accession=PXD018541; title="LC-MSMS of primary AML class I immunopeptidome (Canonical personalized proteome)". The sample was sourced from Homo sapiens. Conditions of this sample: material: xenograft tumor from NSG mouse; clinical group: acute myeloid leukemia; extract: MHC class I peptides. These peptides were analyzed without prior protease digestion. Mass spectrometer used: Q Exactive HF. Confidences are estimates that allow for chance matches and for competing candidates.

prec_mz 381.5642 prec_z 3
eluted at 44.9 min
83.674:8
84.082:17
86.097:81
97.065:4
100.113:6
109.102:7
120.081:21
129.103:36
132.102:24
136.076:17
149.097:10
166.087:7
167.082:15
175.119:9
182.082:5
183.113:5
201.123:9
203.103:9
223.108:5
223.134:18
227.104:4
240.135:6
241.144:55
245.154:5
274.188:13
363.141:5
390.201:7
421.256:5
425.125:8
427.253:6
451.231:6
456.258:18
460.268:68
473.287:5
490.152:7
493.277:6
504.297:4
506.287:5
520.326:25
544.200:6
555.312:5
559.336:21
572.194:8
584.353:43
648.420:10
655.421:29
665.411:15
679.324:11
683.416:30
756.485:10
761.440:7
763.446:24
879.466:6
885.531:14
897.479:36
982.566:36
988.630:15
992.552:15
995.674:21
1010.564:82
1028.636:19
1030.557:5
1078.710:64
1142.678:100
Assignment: GRIEKVWVR
Reliability: 99%
Modified residues: none
Theoretical neutral mass: 1141.6720 Da
Precursor error: -1.1 ppm
Intensity explained: 35%
Taxon: Homo sapiens
Neutral mass: 1141.671 Da
Annotated peaks:
m/z 175.12: y1 +R
m/z 274.19: y2 +V
m/z 460.27: y3 +W
m/z 559.34: y4 +V
m/z 456.26: b4
m/z 584.35: b5 +K
m/z 683.42: b6 +V
m/z 665.41: b6-H2O
m/z 1142.68: p
m/z 84.08: imm. K-NH3
m/z 86.10: imm. L/I